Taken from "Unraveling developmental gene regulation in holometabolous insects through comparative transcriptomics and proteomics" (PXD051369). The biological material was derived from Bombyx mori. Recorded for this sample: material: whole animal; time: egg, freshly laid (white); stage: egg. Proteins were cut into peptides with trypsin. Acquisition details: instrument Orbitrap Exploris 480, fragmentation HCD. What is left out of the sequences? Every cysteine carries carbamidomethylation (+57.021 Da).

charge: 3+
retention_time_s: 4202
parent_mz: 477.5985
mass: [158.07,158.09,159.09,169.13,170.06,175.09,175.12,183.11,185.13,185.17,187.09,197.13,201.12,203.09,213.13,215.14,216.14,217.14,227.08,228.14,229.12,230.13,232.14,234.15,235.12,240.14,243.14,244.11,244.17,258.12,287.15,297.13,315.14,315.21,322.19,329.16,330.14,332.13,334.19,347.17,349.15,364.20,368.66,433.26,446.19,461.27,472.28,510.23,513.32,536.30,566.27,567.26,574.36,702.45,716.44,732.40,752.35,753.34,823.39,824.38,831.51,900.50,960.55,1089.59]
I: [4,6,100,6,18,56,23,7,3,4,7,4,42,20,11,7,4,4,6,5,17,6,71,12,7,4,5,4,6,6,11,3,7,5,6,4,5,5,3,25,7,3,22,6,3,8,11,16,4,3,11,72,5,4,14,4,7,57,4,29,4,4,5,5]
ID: IDLEEEKINLSK (90%)
Intensity explained: 13%
Bond coverage: 8 of 11
From protein: Twinfilin (101740059, A0A8R2AQZ4)
Protein positions: 205-216
Protein's organism: Bombyx mori
Observed mass: 1429.774 Da
Explained peaks: y2+ at 234.15 | y4+ at 461.27 | y5+ at 574.36 | y6+ at 702.45 | y7+ at 831.51 | y8+ at 960.55 | y9+ at 1089.59 | b2+ at 229.12 | y2-H2O+ at 216.14 | y9-H2O++ at 536.30 | a2+ at 201.12